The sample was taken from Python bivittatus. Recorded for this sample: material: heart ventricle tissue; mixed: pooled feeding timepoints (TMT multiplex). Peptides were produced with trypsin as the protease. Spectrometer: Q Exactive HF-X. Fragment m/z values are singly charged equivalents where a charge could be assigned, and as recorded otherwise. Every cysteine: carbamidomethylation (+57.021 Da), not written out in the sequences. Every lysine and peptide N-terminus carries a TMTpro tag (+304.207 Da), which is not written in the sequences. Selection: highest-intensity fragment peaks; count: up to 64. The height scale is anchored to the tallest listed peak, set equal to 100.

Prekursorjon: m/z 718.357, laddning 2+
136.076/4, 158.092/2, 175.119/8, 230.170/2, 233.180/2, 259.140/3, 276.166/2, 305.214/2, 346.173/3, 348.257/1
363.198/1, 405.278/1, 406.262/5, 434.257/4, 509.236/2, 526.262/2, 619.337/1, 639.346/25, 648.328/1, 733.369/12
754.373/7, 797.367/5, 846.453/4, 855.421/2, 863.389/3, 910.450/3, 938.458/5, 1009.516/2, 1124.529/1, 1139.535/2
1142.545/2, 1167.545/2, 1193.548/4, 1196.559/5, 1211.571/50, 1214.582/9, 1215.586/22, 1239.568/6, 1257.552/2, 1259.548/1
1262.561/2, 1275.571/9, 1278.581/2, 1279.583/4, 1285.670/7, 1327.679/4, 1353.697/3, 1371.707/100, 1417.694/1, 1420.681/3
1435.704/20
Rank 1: EM[Oxidation]TDIYSTR
How sure: 99%
Elemental formula: C54[13C]7H99N13[15N]2O22S; Theoretical neutral mass: 1434.6985 Da; Explained intensity: 33%; Cleavages seen: 8 of 8; Protein: 26S proteasome non-ATPase regulatory subunit 3 (PSMD3, A0A9F5MX80); Location: 449-457; Order taken from the database: none
Peak identities:
136.076 → immonium Y
158.092 → y_1-NH3
175.119 → y_1
259.140 → y_2-NH3
276.166 → y_2
305.214 → cleaved tag
346.173 → y_3-NH3
363.198 → y_3
406.262 → a_1
434.257 → b_1
509.236 → y_4-NH3
526.262 → y_4
639.346 → y_5
733.369 → b_4-CH4SO
754.373 → y_6
797.367 → b_4
846.453 → b_5-CH4SO
855.421 → y_7
910.450 → b_5
938.458 → y_8-CH4SO
1009.516 → b_6-CH4SO
1142.545 → b_7-H2O
1435.704 → parent